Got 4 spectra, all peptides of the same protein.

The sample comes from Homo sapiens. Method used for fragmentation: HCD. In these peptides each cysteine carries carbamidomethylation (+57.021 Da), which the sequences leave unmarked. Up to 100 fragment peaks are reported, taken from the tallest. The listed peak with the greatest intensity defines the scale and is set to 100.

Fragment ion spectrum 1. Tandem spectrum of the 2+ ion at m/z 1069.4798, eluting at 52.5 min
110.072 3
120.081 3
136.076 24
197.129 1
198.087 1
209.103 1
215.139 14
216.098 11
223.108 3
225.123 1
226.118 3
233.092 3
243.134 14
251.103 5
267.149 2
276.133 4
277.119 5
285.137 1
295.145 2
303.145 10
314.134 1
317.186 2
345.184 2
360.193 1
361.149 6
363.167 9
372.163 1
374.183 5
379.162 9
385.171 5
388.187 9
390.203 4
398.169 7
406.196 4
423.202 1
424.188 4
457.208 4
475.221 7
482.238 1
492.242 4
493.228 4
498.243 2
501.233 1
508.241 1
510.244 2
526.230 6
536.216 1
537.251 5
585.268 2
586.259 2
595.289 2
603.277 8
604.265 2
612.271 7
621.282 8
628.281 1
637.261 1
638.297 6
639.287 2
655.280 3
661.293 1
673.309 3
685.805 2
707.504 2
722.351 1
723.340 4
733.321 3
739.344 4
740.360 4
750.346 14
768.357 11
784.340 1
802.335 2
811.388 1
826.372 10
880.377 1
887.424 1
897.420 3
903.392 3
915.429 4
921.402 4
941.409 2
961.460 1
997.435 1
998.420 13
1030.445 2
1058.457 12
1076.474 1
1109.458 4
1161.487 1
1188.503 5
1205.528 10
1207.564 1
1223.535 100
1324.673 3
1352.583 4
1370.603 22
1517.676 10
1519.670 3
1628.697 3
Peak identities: y2 +HF = 303.145 | y3 +A = 374.183 | y4 +Y = 537.251 | y5 +T = 638.297 | y6 +T = 739.344 | y7 +S = 826.372 | y8 +D = 941.409 | y9 +G = 998.420 | y11 +PQ = 1223.535 | y11++ = 612.271 | y12 +F = 1370.603 | y12++ = 685.805 | y13 +F = 1517.676 | b2 +EI = 243.134 | b3 +Y = 406.196 | b4 +S = 493.228 | b5 +Q = 621.282 | b6 +F = 768.357 | b7 +F = 915.429 | y2-H2O = 285.137 | y10-NH3 = 1109.458 | y11-H2O = 1205.528 | y12-H2O = 1352.583 | y14-NH3 = 1628.697 | b2-H2O = 225.123 | b3-H2O = 388.187 | b4-H2O = 475.221 | b5-H2O = 603.277 | b5-NH3 = 604.265 | b6-H2O = 750.346 | b7-H2O = 897.420 | a2 = 215.139 | a6 = 740.360 | int(SQ-H2O) = 198.087 | int(AH) = 209.103 | int(SQ) = 216.098 | int(YS-CO) = 223.108 | int(PQ) = 226.118 | int(YS-H2O) = 233.092 | int(YS) = 251.103 | int(FF-CO) = 267.149 | int(QF) = 276.133 | int(FF) = 295.145 | int(YSQ-H2O) = 361.149 | int(SQF) = 363.167 | int(YSQ) = 379.162 | int(PQGD) = 398.169 | int(QFF) = 423.202 | int(YSQF) = 526.230 | H immonium = 110.072 | F immonium = 120.081 | Y immonium = 136.076
Call: EIYSQFFPQGDSTTYAHF
Estimated confidence: 99%

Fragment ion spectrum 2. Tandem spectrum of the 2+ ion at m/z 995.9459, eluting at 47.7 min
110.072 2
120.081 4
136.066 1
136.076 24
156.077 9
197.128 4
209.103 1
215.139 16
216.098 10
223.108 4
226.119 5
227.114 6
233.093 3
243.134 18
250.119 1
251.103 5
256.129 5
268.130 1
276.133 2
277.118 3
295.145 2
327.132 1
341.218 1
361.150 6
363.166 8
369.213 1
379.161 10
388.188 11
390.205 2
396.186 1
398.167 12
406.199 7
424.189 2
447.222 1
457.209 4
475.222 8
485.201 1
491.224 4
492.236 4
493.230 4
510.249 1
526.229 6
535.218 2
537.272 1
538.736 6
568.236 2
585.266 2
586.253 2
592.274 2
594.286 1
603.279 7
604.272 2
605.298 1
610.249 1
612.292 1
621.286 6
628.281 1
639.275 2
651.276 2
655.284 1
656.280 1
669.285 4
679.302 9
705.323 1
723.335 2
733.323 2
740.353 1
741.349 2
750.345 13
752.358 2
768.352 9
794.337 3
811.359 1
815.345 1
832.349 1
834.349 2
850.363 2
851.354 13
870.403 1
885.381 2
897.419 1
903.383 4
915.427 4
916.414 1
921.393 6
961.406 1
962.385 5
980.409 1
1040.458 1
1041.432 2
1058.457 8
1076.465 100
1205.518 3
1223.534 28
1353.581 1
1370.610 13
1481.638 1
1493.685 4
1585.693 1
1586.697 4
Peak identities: y1 +H = 156.077 | y2 +A = 227.114 | y4 +TY = 491.224 | y5 +T = 592.274 | y6 +S = 679.302 | y7 +D = 794.337 | y8 +G = 851.354 | y10 +PQ = 1076.465 | y10++ = 538.736 | y11 +F = 1223.534 | y12 +F = 1370.610 | y14 +SQ = 1585.693 | b2 +EI = 243.134 | b3 +Y = 406.199 | b4 +S = 493.230 | b5 +Q = 621.286 | b6 +F = 768.352 | b7 +F = 915.427 | y2-H2O = 209.103 | y9-H2O = 961.406 | y9-NH3 = 962.385 | y10-H2O = 1058.457 | y11-H2O = 1205.518 | y12-NH3 = 1353.581 | y13-NH3 = 1481.638 | b3-H2O = 388.188 | b4-H2O = 475.222 | b5-H2O = 603.279 | b6-H2O = 750.345 | b7-H2O = 897.419 | a2 = 215.139 | int(SQ) = 216.098 | int(YS-CO) = 223.108 | int(PQ) = 226.119 | int(YS-H2O) = 233.093 | int(YS) = 251.103 | int(QF) = 276.133 | int(FF) = 295.145 | int(YSQ-H2O) = 361.150 | int(SQF) = 363.166 | int(YSQ) = 379.161 | int(PQGD) = 398.167 | int(PQGDS) = 485.201 | int(YSQF) = 526.229 | H immonium = 110.072 | F immonium = 120.081 | Y immonium = 136.076
Call: EIYSQFFPQGDSTTYAH
Estimated confidence: 99%

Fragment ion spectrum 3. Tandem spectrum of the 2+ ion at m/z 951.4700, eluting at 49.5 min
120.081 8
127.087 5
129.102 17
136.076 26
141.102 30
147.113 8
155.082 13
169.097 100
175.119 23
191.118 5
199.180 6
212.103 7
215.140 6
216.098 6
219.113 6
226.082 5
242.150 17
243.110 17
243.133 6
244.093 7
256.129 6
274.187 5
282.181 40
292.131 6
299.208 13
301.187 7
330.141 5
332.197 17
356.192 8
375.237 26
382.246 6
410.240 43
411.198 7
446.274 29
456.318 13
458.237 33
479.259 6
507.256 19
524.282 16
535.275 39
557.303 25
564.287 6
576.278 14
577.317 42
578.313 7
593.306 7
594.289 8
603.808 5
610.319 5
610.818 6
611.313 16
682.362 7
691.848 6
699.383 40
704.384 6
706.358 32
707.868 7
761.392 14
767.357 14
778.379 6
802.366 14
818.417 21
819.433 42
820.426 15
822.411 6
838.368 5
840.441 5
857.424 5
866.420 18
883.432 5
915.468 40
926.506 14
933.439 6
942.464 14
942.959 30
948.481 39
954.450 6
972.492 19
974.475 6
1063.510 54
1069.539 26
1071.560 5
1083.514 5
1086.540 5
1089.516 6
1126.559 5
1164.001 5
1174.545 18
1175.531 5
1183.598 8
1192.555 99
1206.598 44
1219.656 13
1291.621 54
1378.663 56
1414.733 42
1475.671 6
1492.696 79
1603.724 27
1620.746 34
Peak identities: y1 +R = 175.119 | y2 +V = 274.187 | y3 +T = 375.237 | y4 +A = 446.274 | y5 +M = 577.317 | y6 +E = 706.358 | y7 +L = 819.433 | y8 +E = 948.481 | y9 +D = 1063.510 | y10 +E = 1192.555 | y11 +V = 1291.621 | y12 +S = 1378.663 | y13 +N = 1492.696 | y14 +Q = 1620.746 | b2 +PA = 169.097 | b3 +I = 282.181 | b4 +Q = 410.240 | b5 +N = 524.282 | b6 +S = 611.313 | b9 +VED = 954.450 | b10 +E = 1083.514 | y10-H2O = 1174.545 | y10-NH3 = 1175.531 | y13-NH3 = 1475.671 | y14-NH3 = 1603.724 | y14-NH3++ = 802.366 | b5-NH3 = 507.256 | b6-H2O = 593.306 | b6-NH3 = 594.289 | b8-NH3 = 822.411 | a2 = 141.102 | a4 = 382.246 | precursor-H2O++ = 942.464 | precursor-NH3++ = 942.959 | int(EL-CO) = 215.140 | int(IQ) = 242.150 | int(QN) = 243.110 | int(EL) = 243.133 | int(QNS) = 330.141 | int(IQN) = 356.192
Call: PAIQNSVEDELEMATVR
Estimated confidence: 99%

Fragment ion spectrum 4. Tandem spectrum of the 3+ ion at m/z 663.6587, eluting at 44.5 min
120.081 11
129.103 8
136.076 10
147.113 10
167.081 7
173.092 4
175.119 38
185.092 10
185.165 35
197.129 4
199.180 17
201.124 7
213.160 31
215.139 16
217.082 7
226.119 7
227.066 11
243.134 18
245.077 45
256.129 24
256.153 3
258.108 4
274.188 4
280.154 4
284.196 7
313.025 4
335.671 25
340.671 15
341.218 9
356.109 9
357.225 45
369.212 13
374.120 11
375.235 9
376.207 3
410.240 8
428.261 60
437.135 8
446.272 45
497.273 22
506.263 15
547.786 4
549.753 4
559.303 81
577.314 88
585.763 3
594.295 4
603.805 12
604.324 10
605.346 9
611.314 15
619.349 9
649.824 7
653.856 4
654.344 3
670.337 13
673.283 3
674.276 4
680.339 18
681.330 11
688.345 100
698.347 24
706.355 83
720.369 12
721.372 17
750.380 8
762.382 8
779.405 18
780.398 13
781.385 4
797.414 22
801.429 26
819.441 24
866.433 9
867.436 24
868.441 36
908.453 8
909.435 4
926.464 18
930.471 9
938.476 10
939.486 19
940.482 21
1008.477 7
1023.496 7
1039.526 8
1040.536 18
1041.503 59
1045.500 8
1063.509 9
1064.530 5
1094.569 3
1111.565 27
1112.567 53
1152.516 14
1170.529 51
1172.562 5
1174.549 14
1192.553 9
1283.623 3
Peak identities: y1 +R = 175.119 | y2 +V = 274.188 | y3 +T = 375.235 | y4 +A = 446.272 | y5 +M = 577.314 | y6 +E = 706.355 | y7 +L = 819.441 | y9 +DE = 1063.509 | y10 +E = 1192.553 | b2 +SP = 185.092 | b3 +A = 256.129 | b4 +I = 369.212 | b5 +Q = 497.273 | b6 +N = 611.314 | b7 +S = 698.347 | b8 +V = 797.414 | b9 +E = 926.464 | b11 +DE = 1170.529 | b12 +L = 1283.623 | y3-H2O = 357.225 | y4-H2O = 428.261 | y5-H2O = 559.303 | y5-H2O++ = 280.154 | y6-H2O = 688.345 | y7-H2O = 801.429 | y8-H2O = 930.471 | y9-H2O = 1045.500 | y10-H2O = 1174.549 | b2-H2O = 167.081 | b6-NH3 = 594.295 | b7-H2O = 680.339 | b8-H2O = 779.405 | b9-H2O = 908.453 | b9-NH3 = 909.435 | b11-H2O = 1152.516 | a4 = 341.218 | int(AT) = 173.092 | int(TV) = 201.124 | int(EL-CO) = 215.139 | int(ED-CO) = 217.082 | int(ED-H2O) = 227.066 | int(EL) = 243.134 | int(ED) = 245.077 | int(EDE-H2O) = 356.109 | int(EDE) = 374.120 | int(PAIQ) = 410.240
Call: SPAIQNSVEDELEMATVR
Estimated confidence: 98%

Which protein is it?
Kv channel-interacting protein 4 (KCNIP4, Q6PIL6).

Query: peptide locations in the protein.
SPAIQNSVEDELEMATVR (50-67), PAIQNSVEDELEMATVR (51-67), EIYSQFFPQGDSTTYAH (110-126), EIYSQFFPQGDSTTYAHF (110-127).

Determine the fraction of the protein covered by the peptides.
Residue count: 36 covered of 250 total (14%).